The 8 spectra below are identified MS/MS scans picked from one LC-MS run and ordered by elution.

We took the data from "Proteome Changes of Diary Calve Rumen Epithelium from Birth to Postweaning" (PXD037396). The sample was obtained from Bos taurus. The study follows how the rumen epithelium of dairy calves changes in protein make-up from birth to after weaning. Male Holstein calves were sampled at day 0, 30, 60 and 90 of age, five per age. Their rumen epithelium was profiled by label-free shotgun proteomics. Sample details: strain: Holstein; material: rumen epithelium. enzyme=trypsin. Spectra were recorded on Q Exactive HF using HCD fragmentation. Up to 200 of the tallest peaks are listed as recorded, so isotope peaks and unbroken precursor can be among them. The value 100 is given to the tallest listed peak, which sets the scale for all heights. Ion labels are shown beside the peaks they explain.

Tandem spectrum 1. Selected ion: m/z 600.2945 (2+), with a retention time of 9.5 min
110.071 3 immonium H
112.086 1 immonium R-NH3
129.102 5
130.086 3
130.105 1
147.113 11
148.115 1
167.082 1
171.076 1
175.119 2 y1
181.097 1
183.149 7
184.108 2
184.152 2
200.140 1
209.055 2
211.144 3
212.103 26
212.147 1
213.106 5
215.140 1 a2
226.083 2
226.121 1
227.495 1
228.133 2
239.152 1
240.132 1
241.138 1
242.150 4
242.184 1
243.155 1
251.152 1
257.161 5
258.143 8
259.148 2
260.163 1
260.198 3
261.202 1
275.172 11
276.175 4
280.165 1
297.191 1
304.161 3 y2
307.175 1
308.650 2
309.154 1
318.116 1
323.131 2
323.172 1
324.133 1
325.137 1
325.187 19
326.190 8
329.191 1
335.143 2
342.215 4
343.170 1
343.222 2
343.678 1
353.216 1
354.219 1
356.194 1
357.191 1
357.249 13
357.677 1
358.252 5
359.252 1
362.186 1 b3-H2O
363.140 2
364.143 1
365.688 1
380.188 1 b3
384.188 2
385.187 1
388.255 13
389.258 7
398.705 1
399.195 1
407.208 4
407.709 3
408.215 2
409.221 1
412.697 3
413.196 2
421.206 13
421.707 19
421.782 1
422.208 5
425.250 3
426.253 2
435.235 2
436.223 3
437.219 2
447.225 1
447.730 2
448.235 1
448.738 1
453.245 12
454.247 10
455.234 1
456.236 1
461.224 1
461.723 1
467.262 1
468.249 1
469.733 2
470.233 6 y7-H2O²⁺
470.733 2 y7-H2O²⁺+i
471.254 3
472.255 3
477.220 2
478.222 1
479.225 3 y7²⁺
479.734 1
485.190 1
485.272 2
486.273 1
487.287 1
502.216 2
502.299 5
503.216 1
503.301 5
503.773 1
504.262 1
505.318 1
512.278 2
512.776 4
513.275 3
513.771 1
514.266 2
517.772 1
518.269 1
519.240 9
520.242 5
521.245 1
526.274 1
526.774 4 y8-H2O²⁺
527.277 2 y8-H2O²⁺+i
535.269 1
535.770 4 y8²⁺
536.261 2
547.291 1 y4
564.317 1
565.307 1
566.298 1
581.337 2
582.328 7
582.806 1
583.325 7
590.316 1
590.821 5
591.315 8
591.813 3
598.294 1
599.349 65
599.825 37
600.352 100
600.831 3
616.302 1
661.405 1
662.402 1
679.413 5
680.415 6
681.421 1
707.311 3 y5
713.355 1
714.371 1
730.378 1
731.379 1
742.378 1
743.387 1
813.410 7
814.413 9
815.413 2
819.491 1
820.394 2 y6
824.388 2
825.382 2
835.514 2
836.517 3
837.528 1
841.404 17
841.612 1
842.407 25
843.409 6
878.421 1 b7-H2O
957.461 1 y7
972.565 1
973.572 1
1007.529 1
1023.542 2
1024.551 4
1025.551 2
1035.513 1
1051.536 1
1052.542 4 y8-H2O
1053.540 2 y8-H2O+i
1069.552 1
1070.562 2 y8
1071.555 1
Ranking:
1) EIHLC(+57.02)KDER [good]
Elemental formula: C49H82N16O17S; Source protein: Syndecan binding protein 2 (SDCBP2, E1BPA9); Neutral mass: 1198.574 Da

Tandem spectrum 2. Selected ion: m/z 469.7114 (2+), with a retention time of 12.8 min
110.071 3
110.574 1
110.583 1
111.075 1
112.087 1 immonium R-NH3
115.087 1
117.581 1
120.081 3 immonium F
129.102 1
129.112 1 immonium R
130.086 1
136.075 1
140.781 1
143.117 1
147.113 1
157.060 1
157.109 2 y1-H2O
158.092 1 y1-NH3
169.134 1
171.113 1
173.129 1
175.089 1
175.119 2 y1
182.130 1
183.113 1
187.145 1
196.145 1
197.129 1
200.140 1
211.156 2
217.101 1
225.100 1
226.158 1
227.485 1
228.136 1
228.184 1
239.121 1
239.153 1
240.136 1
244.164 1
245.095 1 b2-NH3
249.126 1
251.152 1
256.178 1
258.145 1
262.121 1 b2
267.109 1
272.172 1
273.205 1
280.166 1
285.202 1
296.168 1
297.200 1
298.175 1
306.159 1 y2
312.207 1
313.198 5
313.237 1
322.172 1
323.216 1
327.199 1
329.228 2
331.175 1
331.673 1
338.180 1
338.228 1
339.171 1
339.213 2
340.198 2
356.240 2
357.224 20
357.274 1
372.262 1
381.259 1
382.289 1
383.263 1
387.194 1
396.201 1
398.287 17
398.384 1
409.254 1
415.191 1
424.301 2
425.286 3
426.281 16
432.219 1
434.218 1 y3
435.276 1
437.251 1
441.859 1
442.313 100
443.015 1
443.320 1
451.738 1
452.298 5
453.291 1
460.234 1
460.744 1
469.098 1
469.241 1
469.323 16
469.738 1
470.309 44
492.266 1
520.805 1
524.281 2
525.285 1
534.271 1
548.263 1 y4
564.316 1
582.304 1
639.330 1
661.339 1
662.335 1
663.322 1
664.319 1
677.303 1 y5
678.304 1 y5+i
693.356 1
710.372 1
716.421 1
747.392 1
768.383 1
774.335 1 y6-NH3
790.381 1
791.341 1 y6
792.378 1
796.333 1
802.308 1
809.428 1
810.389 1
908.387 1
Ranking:
1) FNENQMR [good]
Elemental formula: C38H59N13O13S; Source protein: 1-acylglycerol-3-phosphate O-acyltransferase 5 (AGPAT5, A0A3S5ZPU2); Neutral mass: 937.408 Da

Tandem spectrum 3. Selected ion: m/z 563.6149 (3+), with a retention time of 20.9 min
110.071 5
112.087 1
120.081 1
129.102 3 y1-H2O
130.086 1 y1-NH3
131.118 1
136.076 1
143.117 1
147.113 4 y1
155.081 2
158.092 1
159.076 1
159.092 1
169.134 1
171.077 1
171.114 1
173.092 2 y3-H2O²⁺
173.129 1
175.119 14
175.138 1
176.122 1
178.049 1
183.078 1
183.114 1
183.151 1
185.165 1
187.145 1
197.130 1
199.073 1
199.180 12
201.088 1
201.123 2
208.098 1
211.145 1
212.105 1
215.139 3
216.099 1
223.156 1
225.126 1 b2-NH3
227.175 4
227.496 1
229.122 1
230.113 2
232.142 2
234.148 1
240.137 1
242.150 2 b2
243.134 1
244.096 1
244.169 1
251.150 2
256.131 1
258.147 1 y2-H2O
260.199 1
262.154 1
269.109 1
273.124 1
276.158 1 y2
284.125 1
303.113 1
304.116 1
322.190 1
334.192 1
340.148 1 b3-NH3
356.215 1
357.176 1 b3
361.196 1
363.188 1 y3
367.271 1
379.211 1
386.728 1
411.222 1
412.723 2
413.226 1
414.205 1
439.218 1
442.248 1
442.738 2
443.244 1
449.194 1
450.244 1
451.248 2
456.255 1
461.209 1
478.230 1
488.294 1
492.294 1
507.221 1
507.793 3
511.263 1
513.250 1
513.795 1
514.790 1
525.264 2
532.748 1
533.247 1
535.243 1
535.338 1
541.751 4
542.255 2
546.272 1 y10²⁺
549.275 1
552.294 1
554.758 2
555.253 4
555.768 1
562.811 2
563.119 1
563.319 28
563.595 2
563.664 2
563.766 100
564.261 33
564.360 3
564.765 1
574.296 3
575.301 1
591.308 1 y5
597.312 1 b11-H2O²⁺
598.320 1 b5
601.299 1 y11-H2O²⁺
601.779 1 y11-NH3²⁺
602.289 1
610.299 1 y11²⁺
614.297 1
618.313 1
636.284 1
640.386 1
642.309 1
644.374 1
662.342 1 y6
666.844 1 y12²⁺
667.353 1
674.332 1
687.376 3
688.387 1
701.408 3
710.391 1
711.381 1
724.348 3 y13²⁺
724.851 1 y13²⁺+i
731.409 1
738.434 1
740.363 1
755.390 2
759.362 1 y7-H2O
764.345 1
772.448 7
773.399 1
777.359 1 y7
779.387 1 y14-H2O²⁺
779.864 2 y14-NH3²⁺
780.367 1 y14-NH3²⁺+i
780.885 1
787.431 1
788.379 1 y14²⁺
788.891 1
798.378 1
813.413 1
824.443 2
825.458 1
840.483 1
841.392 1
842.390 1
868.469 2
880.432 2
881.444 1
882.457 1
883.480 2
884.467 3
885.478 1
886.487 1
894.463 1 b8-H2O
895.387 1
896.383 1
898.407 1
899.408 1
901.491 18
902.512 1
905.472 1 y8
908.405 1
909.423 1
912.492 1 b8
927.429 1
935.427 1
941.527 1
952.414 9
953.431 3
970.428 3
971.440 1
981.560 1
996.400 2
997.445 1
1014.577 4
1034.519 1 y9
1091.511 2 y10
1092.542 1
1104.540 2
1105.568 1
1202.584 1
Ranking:
1) LQDIQGEKDALDSEK [good]
Elemental formula: C70H117N19O29; Source protein: Diaphanous related formin 1 (DIAPH1, A0ABI0NVG4); Neutral mass: 1687.823 Da
Looks chimeric with: LLEAGRPMIK, 2+, precursor 564.33. Ions: 227.175: b2; 260.199: y2; 356.215: b3; 488.294: y4; 772.448: y7; 868.469: b8; 901.491: y8; 981.560: b9; 1014.577: y9

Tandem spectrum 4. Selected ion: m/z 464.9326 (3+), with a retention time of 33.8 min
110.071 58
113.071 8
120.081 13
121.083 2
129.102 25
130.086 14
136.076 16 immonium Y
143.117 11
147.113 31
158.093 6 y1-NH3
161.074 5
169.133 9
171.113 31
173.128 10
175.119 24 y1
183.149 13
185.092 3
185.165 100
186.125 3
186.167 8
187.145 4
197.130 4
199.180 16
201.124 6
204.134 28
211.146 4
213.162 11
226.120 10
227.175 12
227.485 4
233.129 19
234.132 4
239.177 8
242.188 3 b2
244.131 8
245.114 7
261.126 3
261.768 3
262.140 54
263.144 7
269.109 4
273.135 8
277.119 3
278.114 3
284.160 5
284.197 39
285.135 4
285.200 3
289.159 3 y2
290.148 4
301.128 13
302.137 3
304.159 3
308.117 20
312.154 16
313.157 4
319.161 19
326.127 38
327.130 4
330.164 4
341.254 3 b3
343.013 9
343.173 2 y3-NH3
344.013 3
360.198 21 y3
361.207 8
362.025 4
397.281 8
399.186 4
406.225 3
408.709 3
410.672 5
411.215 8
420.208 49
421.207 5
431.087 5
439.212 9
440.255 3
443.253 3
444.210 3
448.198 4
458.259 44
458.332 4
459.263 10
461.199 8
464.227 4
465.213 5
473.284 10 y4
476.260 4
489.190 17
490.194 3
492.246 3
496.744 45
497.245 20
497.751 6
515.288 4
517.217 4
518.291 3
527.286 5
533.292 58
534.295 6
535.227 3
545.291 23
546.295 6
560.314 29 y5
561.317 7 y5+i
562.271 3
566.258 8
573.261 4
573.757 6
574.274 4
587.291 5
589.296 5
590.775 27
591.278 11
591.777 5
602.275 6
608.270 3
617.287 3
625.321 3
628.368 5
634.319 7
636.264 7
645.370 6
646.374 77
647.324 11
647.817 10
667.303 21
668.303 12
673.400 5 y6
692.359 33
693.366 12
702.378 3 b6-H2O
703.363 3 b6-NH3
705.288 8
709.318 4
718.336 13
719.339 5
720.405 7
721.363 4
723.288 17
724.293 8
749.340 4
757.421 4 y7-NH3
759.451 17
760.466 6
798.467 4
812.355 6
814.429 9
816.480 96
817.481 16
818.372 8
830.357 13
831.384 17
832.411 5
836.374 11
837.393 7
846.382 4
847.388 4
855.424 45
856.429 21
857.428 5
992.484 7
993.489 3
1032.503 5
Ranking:
1) IKVDYTLSIANR [good]
Elemental formula: C62H105N17O19; Source protein: Serpin family B member 12 (SERPINB12, E1BDF5); Neutral mass: 1391.776 Da

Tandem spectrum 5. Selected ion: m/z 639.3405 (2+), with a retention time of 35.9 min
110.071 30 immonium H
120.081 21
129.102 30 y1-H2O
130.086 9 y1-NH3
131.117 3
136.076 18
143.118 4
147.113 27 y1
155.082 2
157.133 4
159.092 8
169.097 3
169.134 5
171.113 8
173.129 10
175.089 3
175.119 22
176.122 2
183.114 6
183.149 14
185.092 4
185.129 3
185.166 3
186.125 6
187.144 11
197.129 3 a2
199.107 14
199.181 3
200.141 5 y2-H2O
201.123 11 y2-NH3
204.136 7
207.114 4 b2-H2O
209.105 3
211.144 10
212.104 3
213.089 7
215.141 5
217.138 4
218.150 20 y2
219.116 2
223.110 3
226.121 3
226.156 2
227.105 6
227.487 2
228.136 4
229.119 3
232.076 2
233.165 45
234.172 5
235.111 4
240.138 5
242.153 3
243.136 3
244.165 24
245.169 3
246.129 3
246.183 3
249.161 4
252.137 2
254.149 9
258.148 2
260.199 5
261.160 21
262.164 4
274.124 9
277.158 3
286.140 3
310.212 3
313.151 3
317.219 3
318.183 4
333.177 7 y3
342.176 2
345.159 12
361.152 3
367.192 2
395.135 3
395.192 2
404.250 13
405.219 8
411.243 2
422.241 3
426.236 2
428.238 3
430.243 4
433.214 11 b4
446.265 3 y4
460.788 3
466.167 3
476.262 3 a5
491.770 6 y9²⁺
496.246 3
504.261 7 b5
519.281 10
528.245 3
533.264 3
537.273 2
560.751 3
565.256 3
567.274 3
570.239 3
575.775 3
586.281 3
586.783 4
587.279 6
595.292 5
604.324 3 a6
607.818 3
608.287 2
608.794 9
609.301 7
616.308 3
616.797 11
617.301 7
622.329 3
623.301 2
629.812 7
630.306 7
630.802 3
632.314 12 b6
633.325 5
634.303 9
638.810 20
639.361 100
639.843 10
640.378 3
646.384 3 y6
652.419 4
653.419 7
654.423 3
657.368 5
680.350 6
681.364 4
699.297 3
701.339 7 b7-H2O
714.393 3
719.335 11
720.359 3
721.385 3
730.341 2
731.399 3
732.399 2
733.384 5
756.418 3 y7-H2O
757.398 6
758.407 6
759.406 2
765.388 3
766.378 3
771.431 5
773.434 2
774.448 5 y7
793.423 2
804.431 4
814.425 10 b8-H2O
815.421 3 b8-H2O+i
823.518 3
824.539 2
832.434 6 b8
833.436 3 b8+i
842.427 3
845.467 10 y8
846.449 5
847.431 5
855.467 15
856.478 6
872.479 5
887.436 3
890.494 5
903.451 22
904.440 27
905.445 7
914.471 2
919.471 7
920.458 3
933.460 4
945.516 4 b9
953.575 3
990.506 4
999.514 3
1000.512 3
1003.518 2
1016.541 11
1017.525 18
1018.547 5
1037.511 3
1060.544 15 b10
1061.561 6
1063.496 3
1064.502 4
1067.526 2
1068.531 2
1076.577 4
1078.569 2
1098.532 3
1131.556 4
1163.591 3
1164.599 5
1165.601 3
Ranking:
1) (-17.03)-QLAHAQSILDAK [good]
Elemental formula: C56H92N16O18; Source protein: EBP cholestenol delta-isomerase (EBP, A0AAA9SXN0); Neutral mass: 1276.666 Da

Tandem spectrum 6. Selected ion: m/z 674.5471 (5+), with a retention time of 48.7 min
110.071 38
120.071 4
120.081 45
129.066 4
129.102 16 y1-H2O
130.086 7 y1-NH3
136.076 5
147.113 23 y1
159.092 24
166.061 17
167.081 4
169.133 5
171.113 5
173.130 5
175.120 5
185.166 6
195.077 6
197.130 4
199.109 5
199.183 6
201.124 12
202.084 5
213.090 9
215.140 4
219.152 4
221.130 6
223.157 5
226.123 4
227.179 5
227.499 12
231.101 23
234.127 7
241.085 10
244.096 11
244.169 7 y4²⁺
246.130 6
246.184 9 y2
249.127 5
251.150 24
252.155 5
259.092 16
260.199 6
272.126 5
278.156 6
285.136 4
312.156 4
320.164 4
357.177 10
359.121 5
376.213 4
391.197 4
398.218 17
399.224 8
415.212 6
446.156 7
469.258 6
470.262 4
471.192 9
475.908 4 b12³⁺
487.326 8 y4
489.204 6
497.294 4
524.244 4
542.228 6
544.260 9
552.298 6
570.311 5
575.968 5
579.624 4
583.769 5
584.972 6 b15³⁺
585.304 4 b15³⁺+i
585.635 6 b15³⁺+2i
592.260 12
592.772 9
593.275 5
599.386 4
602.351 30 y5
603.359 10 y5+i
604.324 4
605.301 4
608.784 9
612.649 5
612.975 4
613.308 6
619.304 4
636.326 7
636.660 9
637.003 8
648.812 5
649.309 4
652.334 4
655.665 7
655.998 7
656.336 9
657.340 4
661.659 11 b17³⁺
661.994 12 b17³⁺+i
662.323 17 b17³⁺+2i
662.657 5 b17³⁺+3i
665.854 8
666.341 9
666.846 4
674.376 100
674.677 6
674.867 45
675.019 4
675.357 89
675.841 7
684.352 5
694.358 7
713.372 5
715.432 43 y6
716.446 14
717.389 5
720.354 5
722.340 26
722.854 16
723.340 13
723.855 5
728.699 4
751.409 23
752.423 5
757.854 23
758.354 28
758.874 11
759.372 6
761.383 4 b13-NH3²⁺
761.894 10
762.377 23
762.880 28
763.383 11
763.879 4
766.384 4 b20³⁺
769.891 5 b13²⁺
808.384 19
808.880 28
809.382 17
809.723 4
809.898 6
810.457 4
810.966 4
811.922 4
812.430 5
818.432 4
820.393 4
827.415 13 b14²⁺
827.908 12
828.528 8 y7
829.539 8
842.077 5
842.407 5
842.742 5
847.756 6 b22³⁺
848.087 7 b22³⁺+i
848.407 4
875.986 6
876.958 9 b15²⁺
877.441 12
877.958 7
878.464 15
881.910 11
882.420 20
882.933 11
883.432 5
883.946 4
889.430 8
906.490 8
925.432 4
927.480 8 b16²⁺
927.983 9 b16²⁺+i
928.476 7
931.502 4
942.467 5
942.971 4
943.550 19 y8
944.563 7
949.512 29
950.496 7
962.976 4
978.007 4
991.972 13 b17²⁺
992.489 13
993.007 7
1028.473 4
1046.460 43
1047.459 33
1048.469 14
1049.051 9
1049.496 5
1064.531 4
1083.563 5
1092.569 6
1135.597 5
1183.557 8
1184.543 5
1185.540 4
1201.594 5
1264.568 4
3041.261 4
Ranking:
1) KTDKPRPEDKDDLDVTELSNEDLLDQLVK [good]
Elemental formula: C143H238N38O55; Source protein: Thymopoietin (TMPO, F1MCA8); Neutral mass: 3367.699 Da

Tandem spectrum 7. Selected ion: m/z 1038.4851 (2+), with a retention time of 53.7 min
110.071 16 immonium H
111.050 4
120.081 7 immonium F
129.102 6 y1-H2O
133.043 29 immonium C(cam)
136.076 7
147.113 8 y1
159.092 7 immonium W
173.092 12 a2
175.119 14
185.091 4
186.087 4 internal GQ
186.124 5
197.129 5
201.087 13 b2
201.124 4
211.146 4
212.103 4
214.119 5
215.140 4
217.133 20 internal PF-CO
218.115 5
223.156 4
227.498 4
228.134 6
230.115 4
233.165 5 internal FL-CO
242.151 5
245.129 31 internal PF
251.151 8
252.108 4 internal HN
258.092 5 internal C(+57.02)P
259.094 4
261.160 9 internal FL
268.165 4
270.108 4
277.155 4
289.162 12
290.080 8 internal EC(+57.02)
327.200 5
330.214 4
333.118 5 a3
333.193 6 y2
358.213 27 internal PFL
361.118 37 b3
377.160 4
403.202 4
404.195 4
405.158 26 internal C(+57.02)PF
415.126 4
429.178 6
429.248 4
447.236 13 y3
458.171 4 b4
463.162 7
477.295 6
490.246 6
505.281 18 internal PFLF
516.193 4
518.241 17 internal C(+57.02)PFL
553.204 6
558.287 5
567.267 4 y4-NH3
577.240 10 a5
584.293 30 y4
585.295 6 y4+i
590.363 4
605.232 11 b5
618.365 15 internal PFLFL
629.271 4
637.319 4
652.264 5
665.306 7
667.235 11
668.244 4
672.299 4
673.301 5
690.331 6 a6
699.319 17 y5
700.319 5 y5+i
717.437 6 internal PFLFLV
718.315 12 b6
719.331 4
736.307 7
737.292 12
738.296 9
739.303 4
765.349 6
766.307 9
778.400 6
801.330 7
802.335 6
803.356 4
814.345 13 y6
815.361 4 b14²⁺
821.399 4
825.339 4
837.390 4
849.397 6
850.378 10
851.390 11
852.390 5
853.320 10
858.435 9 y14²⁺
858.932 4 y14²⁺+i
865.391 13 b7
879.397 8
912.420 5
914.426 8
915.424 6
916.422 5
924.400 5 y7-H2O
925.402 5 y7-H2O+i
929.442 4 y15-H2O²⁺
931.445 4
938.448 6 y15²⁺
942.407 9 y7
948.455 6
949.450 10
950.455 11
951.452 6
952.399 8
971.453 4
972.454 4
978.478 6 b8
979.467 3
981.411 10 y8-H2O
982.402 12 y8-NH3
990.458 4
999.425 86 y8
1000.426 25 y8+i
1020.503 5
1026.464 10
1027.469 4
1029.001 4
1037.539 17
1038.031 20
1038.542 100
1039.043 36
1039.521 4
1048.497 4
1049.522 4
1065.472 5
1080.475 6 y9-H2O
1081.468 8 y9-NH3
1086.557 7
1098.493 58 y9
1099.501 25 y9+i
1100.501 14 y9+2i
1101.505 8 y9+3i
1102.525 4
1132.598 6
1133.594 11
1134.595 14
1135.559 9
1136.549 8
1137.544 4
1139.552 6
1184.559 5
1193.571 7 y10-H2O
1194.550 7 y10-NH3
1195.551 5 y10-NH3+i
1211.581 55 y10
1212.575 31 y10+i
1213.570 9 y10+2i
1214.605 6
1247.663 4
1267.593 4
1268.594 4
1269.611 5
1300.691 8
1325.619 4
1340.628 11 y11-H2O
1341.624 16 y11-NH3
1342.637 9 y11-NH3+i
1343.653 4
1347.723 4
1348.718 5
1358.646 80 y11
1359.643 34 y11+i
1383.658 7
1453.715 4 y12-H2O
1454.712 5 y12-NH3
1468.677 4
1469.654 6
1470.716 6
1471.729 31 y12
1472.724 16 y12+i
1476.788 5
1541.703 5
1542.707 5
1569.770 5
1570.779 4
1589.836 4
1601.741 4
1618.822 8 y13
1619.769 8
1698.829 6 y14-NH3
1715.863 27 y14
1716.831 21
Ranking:
1) AEC(+57.02)PFLFLVGQDDHNWK [firm]
Elemental formula: C95H134N24O27S; Source protein: ACOT2 protein (ACOT2, A6QQA9); Neutral mass: 2074.956 Da

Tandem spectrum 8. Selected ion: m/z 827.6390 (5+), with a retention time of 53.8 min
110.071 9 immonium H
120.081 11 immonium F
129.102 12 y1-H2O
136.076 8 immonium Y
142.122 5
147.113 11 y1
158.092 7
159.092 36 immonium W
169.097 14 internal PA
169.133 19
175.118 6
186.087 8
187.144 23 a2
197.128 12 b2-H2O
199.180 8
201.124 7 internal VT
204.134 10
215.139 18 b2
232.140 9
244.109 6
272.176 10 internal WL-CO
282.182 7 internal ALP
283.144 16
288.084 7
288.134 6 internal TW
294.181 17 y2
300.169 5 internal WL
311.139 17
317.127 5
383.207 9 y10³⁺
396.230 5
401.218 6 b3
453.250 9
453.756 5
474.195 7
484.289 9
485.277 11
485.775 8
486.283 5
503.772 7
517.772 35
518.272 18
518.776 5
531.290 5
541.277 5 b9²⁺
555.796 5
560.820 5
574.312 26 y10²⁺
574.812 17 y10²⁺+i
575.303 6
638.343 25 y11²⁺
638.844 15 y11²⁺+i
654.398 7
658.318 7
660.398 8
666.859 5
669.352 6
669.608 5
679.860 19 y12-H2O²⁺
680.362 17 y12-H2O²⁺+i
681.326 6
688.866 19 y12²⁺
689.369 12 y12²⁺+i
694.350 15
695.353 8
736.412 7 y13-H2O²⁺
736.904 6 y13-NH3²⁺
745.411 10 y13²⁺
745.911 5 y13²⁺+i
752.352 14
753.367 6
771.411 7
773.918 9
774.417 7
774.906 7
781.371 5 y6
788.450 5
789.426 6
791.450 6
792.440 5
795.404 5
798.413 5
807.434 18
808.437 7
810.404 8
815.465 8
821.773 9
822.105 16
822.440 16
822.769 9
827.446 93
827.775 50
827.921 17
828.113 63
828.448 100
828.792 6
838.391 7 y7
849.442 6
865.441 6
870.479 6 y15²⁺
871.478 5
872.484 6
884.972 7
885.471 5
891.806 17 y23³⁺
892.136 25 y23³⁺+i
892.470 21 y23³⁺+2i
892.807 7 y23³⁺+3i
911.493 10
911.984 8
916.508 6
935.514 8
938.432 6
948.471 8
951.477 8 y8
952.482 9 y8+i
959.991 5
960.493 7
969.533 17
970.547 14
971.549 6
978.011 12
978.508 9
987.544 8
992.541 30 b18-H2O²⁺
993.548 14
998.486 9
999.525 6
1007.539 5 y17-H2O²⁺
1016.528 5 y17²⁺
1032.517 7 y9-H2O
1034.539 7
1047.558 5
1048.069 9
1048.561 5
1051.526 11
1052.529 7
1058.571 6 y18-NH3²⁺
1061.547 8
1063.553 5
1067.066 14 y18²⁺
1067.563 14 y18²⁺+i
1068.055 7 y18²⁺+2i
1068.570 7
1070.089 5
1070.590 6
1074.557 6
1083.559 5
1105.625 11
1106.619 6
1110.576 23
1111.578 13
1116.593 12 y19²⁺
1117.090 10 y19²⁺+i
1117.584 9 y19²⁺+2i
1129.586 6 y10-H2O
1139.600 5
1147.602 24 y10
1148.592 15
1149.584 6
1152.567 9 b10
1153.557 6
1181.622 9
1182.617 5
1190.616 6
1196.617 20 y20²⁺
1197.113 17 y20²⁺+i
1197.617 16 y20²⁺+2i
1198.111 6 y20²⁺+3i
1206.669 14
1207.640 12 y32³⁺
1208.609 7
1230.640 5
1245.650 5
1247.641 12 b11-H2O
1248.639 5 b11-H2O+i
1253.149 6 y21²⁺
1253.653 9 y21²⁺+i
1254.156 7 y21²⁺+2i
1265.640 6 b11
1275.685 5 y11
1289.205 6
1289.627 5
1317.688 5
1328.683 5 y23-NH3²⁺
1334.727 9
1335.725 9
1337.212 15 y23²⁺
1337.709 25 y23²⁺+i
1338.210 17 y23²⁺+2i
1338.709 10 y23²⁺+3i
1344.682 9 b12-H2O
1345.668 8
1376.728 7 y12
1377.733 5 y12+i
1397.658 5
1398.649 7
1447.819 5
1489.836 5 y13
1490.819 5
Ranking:
1) ITWLAETEHALPVPAIC(+57.02)VTYEHLITKPVLGKDEDFK [good]
Elemental formula: C191H297N45O55S; Source protein: Bifunctional glutamate/proline--tRNA ligase (EPRS1, A0AAA9TMZ2); Neutral mass: 4133.159 Da